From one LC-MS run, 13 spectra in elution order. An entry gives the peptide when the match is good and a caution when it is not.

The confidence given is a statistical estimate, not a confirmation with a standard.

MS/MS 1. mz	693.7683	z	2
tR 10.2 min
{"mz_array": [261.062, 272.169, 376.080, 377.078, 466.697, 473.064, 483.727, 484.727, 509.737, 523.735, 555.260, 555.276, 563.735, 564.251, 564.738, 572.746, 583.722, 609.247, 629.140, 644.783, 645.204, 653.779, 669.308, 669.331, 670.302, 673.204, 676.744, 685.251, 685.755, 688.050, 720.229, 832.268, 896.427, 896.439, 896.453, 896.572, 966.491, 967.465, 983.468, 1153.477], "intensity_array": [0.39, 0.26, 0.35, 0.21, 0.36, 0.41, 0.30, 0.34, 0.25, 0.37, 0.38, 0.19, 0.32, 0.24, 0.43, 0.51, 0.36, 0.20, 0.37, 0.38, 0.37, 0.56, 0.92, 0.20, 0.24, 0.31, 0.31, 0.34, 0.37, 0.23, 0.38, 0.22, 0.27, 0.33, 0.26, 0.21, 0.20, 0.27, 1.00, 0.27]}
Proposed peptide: Y(ph)C(cam)SNLNDHQR, 90%
Observed mass: 1385.522 Da
Labelled peaks: 376.080 = a2 | 483.727 = y8-17^2 | 555.260 = y4 | 563.735 = y9-17^2 | 644.783 = parent-98^2 | 669.308 = y5 | 685.251 = parent-17^2 | 685.755 = parent-17^2 M+1 | 832.268 = b6 | 896.439 = y7 | 983.468 = y8

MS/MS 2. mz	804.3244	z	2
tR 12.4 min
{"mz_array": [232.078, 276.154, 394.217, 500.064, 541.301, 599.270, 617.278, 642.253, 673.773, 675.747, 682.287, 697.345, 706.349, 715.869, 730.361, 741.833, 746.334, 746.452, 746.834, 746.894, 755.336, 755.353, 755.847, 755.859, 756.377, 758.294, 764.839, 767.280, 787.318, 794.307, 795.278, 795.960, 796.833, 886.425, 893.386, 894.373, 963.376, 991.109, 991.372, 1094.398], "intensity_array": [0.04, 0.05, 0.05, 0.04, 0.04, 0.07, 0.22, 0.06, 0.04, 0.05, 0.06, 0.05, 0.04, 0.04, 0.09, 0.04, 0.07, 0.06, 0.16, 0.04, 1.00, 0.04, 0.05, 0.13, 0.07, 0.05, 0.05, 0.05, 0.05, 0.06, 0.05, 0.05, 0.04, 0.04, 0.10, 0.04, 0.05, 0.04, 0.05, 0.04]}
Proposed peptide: RKGS(ph)DSS(ph)IPDEEK, 40% or RKGS(ph)DS(ph)SIPDEEK, 40% or RKGSDS(ph)S(ph)IPDEEK, 10%
Observed mass: 1606.634 Da
Labelled peaks (first sequence): 276.154 = y2 | 599.270 = y5-18 | 617.278 = y5 | 682.287 = b12-98^2 | 730.361 = y6 | 755.336 = parent-98^2 | 886.425 = y8-98 | 893.386 = b8-98 | 963.376 = a8 | 991.372 = b8

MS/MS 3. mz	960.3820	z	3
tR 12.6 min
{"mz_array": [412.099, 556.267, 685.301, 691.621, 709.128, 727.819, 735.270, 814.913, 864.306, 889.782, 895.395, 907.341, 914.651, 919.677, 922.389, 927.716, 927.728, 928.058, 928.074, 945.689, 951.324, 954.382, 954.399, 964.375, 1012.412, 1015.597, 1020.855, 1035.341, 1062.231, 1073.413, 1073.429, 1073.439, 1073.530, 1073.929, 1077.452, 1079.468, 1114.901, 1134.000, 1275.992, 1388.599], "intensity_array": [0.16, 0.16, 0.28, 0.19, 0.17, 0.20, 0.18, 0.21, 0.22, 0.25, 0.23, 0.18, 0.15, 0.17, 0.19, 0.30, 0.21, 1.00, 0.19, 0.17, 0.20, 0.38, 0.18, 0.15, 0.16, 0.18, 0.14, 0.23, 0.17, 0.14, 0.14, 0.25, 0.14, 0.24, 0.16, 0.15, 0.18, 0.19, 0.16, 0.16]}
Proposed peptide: KSDGAC(cam)DS(ph)PSSDKENS(ph)SQIAQDHQK, 15% or KSDGAC(cam)DS(ph)PSSDKENSS(ph)QIAQDHQK, 10% or KSDGAC(cam)DSPSS(ph)DKENS(ph)SQIAQDHQK, 5% or KSDGAC(cam)DSPS(ph)SDKENS(ph)SQIAQDHQK, 5% or anything else, 65%
Observed mass: 2878.124 Da
Labelled peaks (first sequence): 864.306 = b16-98^2 | 927.716 = parent-98^3 | 954.382 = parent-18^3 | 1020.855 = b18^2 | 1073.429 = y18^2 | 1073.929 = y18^2 M+1

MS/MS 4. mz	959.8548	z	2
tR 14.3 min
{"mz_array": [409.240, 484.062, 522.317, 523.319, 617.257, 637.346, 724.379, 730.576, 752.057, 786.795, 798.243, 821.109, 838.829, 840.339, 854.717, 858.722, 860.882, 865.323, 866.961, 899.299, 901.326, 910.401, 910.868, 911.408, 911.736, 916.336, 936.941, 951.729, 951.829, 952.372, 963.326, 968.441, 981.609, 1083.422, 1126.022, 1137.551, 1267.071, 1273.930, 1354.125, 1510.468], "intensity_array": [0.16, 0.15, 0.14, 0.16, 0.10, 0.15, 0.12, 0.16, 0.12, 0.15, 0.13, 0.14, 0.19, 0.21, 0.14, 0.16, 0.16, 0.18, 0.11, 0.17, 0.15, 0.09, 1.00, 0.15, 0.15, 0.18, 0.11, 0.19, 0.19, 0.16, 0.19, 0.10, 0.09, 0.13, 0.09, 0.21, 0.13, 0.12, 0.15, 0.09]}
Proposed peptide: GSSDGRGS(ph)DS(ph)ESDLPHR, 60% or GSSDGRGS(ph)DSES(ph)DLPHR, 20% or GSS(ph)DGRGSDS(ph)ESDLPHR, 5%
Observed mass: 1917.695 Da
Labelled peaks (first sequence): 522.317 = y4 | 617.257 = b7 | 637.346 = y5 | 724.379 = y6 | 786.795 = y13^2 | 838.829 = y15-98^2 | 899.299 = b9 | 910.868 = parent-98^2 | 1510.468 = b14

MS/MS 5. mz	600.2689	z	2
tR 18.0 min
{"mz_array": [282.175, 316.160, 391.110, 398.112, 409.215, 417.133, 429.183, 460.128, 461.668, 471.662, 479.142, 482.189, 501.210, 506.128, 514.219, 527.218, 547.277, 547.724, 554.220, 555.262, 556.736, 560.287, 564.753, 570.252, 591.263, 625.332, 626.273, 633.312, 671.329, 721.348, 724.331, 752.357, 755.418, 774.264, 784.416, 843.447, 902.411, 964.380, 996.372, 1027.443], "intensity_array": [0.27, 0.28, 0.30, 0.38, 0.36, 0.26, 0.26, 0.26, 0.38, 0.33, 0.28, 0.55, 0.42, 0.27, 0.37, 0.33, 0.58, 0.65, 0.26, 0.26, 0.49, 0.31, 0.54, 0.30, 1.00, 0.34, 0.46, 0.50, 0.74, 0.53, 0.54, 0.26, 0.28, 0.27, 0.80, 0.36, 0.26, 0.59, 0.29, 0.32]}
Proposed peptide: ATY(ph)IHNC(cam)LK, 99%
Observed mass: 1198.523 Da
Labelled peaks: 398.112 = b3-18 | 461.668 = b7-18^2 | 514.219 = y7^2 | 527.218 = b8^2 | 564.753 = y8^2 | 591.263 = parent-18^2 | 671.329 = y5 | 784.416 = y6 | 1027.443 = y7

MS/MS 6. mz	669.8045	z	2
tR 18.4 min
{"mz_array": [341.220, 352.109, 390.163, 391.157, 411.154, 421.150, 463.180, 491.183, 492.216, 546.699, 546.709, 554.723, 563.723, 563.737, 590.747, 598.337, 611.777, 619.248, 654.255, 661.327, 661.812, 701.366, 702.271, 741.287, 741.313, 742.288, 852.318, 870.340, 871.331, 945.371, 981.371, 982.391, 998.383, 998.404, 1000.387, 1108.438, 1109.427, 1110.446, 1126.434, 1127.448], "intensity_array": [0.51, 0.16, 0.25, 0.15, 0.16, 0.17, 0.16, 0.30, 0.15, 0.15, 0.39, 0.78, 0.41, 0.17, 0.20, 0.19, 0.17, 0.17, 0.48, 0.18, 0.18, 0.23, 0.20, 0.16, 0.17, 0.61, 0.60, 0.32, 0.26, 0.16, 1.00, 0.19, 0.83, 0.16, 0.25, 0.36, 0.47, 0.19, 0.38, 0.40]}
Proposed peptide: VIQQESYTY(ph)K, 85% or VIQQESY(ph)TYK, 15%
Observed mass: 1337.594 Da
Labelled peaks (first sequence): 341.220 = b3 | 491.183 = y3 | 554.723 = y8-18^2 | 563.723 = y8^2 | 654.255 = y4 | 741.287 = y5 | 852.318 = y6-18 | 870.340 = y6 | 981.371 = y7-17 | 998.383 = y7 | 1108.438 = y8-18 | 1109.427 = y8-17 | 1126.434 = y8

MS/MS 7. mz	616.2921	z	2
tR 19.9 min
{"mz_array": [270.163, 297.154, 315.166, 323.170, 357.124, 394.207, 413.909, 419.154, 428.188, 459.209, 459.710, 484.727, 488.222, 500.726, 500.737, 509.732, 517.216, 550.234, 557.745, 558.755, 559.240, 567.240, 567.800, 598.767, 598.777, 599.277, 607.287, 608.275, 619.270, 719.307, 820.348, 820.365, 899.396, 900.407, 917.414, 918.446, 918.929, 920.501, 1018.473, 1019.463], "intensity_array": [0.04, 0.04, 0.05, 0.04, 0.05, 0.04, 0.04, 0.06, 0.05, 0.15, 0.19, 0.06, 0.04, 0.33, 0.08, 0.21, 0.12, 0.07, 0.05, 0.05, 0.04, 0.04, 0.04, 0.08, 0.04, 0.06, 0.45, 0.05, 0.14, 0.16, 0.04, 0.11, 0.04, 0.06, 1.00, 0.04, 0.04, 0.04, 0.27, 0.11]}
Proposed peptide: VNTPTTTVY(ph)R, 99%
Observed mass: 1230.570 Da
Labelled peaks: 297.154 = b3-18 | 315.166 = b3 | 394.207 = b4-18 | 459.209 = y7^2 | 500.726 = y8-18^2 | 509.732 = y8^2 | 517.216 = y3 | 557.745 = y9-18^2 | 607.287 = parent-18^2 | 719.307 = y5 | 820.365 = y6 | 899.396 = y7-18 | 917.414 = y7 | 1018.473 = y8

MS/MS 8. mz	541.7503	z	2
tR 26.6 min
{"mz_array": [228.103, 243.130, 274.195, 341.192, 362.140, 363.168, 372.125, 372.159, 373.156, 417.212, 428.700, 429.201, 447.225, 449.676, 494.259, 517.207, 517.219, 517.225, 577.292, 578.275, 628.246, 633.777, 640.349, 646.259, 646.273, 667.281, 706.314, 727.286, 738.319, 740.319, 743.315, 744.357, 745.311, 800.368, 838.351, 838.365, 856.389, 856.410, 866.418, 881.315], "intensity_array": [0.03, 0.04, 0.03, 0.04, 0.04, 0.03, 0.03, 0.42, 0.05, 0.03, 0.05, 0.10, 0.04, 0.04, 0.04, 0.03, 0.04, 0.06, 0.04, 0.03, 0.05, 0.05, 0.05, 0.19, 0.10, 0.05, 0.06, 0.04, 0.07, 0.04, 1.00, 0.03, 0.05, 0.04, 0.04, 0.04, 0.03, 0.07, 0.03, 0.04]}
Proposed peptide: EPLPEY(ph)VR, 99%
Observed mass: 1081.486 Da
Labelled peaks: 372.159 = y5^2 | 428.700 = y6^2 | 517.219 = y3 | 628.246 = y4-18 | 646.259 = y4 | 743.315 = y5 | 856.389 = y6

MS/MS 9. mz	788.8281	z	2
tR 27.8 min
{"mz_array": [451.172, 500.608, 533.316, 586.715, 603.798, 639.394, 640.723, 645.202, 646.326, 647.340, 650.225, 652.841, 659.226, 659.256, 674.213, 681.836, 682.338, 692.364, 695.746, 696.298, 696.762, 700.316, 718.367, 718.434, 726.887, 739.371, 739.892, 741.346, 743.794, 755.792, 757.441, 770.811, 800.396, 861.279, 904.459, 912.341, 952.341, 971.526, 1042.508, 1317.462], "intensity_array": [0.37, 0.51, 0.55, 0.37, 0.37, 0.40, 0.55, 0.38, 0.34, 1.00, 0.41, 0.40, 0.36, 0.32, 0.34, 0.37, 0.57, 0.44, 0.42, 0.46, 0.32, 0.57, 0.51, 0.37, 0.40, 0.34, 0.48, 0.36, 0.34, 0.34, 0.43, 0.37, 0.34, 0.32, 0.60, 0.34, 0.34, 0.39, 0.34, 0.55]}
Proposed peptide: YEY(ph)HWADGTNIK, 80% or Y(ph)EYHWADGTNIK, 10%
Observed mass: 1575.642 Da
Labelled peaks (first sequence): 647.340 = y6 | 650.225 = b10-18^2 | 659.226 = b10^2 | 718.367 = y7 | 904.459 = y8 | 1317.462 = b10

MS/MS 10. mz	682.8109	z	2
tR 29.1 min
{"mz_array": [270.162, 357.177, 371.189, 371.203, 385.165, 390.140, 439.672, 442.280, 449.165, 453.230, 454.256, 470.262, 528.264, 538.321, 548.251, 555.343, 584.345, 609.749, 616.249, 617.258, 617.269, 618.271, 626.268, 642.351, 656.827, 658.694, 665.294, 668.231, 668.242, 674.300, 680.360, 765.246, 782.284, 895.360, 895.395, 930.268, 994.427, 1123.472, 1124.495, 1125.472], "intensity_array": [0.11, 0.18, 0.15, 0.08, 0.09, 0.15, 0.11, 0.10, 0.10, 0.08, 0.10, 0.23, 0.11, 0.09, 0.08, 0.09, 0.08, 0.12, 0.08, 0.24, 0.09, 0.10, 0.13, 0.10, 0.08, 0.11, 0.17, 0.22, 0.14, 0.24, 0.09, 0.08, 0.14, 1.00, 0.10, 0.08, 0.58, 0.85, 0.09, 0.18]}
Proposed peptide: LQEVLNDYY(ph)K, 75% or LQEVLNDY(ph)YK, 25%
Observed mass: 1363.607 Da
Labelled peaks (first sequence): 357.177 = int(QEV) | 371.189 = b3 | 390.140 = y2 | 439.672 = y6-17^2 | 453.230 = b4-17 | 470.262 = b4 | 617.258 = y9-18^2 | 626.268 = y9^2 | 668.231 = y4 | 674.300 = parent-17^2 | 680.360 = b6-17 | 765.246 = y5-17 | 782.284 = y5 | 895.360 = y6 | 994.427 = y7 | 1123.472 = y8

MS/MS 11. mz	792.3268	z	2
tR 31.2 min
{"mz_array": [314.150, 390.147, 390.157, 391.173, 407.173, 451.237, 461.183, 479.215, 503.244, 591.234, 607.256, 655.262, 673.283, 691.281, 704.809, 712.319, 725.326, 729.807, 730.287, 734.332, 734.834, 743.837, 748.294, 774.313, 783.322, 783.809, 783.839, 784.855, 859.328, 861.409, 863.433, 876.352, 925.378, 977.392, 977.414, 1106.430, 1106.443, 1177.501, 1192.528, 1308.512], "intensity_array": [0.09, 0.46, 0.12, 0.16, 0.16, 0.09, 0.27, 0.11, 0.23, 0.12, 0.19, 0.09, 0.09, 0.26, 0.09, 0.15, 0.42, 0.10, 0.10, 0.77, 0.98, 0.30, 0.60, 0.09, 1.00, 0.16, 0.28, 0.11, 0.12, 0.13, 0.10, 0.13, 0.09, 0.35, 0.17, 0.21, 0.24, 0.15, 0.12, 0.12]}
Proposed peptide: QFMAETQFTS(ph)GEK, 85% or QFMAETQFT(ph)SGEK, 15%
Observed mass: 1582.639 Da
Labelled peaks (first sequence): 390.147 = b3-17 | 407.173 = b3 | 461.183 = b4-17 | 503.244 = y5-98 | 607.256 = b5 | 691.281 = b6-17 | 730.287 = y6-18 | 748.294 = y6 | 783.322 = parent-18^2 | 783.809 = parent-17^2 | 859.328 = y7-17 | 876.352 = y7 | 977.392 = y8 | 1106.443 = y9 | 1177.501 = y10 | 1308.512 = b11

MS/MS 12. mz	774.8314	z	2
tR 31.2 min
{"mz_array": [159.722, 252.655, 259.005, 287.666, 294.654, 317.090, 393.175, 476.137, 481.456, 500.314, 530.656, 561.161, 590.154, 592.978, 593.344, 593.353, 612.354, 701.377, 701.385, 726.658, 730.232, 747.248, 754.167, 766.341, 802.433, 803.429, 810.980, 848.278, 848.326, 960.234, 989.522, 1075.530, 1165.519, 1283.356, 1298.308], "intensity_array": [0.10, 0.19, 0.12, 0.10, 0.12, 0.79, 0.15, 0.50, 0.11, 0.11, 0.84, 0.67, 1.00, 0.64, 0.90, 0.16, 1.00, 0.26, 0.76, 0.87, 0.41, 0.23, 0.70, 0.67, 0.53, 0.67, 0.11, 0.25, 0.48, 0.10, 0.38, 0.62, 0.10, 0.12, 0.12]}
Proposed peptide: TY(ph)ESWTPEQISK, 75% or T(ph)YESWTPEQISK, 10%
Observed mass: 1547.648 Da
Labelled peaks (first sequence): 317.090 = a2 | 561.161 = b4 | 701.385 = y6 | 747.248 = b5 | 802.433 = y7 | 848.278 = b6 | 1075.530 = y9

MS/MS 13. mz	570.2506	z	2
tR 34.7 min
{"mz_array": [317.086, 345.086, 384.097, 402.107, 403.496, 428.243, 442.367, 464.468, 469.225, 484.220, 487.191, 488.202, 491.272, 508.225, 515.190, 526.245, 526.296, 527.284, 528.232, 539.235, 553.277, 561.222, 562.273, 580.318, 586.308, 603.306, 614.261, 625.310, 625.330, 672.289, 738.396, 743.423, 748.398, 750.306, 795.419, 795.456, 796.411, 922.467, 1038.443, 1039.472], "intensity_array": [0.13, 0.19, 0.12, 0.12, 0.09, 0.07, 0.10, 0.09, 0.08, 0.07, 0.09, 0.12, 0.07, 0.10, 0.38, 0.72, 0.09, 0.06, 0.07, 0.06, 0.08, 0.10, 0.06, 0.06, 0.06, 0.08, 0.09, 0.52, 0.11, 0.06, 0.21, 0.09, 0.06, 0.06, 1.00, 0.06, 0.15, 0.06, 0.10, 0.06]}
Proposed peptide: TY(ph)GLVGYMR, 99%
Observed mass: 1138.487 Da
Labelled peaks: 317.086 = a2 | 345.086 = b2 | 384.097 = b3-18 | 402.107 = b3 | 469.225 = y3 | 515.190 = b4 | 526.245 = y4 | 614.261 = b5 | 625.310 = y5 | 738.396 = y6 | 795.419 = y7 | 1038.443 = y8

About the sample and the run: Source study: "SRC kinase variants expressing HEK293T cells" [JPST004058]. Sample organism: Homo sapiens. Lysate digested with EasyPep Mini kit; phosphopeptides enriched with High-Select TiO2 kit; LC-MS/MS. Sample details: strain: HEK293T; material: cell lysate; extract: TiO2 phosphopeptide enrichment. Proteins were proteolysed with trypsin.